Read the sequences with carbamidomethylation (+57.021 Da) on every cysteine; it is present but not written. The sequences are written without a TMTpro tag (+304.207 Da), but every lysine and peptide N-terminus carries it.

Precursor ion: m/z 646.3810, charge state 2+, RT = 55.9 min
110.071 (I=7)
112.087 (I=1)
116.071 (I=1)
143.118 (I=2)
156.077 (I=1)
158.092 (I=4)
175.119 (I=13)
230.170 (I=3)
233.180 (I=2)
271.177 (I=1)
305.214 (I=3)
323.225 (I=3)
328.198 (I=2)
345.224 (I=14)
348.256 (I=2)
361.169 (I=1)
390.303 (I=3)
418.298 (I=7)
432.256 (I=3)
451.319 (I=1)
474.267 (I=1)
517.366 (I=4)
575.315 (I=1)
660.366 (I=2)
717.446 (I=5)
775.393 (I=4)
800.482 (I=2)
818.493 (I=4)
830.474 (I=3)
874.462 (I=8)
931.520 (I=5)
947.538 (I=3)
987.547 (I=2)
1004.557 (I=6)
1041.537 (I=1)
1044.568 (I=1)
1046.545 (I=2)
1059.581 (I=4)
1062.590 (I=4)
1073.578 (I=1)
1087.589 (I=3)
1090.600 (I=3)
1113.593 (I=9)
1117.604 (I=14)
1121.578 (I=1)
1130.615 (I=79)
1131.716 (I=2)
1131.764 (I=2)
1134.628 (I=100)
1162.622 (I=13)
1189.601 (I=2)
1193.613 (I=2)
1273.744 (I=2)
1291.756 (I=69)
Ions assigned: 175.119 (y1); 345.224 (y3); 474.267 (y4); 575.315 (y5); 775.393 (y7); 874.462 (y8); 418.298 (b1); 517.366 (b2); 717.446 (b4); 818.493 (b5); 947.538 (b6); 1004.557 (b7); 158.092 (y1-NH3); 271.177 (y2-NH3); 328.198 (y3-NH3); 800.482 (b5-H2O); 390.303 (a1); 1291.756 (precursor); 112.087 (immonium R-NH3); 305.214 (cleaved tag)
Leading candidate: LVEATEGLR
Confidence: confident
Mods: only the fixed ones; Calculated mass: 1290.7468 Da; Mass error: +0.5 ppm; Explained intensity: 36%; Bond coverage: 7 of 8; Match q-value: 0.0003; Protein match: Laminin subunit beta-2 (Lamb2, P15800); Position in protein: 1261-1269; Organism: Rattus norvegicus

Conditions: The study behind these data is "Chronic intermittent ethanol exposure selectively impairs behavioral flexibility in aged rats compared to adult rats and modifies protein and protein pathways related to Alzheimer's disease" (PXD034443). Sampled organism(s): Rattus norvegicus. Sample details: material: hippocampus; time: aged (70 weeks old at start); tmt mix: ethanol gavage and water gavage rats; fraction: 22. Protease: trypsin. Instrument of acquisition: Q Exactive HF.